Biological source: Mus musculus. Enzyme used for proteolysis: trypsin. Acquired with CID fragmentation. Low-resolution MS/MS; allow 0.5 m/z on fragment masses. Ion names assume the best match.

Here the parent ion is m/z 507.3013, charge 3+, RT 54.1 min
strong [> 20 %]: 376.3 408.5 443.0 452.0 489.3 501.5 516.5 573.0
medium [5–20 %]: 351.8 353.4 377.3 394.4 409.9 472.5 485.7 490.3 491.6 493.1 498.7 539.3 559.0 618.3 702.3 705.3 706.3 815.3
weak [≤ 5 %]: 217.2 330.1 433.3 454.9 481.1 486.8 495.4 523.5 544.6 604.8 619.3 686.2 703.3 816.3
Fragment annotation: 351.8 [b4^2], 353.4 [y4^2], 376.3 [y1], 377.3 [y1 M+1], 408.5 [b5^2], 409.9 [y5^2], 452.0 [b6^2], 489.3 [y2], 490.3 [y2 M+1], 491.6 [y6^2], 501.5 [parent-18^3], 516.5 [b7^2], 539.3 [b3], 573.0 [b8^2], 618.3 [y3], 619.3 [y3 M+1], 702.3 [b4], 703.3 [b4 M+1], 705.3 [y4], 706.3 [y4 M+1], 815.3 [b5], 816.3 [b5 M+1]
Candidates: {"[+229.1629]-HTAYISELK[+229.1629]": "firm"}
Modifications: a TMT 6/10/11-plex tag on the N-terminus and a TMT 6/10/11-plex tag on K9 | Chemical formula: C64[13C]8H116N14[15N]2O19 | Mass error: +0.6 ppm | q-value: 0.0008 | Taxon: Mus musculus | Neutral mass: 1518.882 Da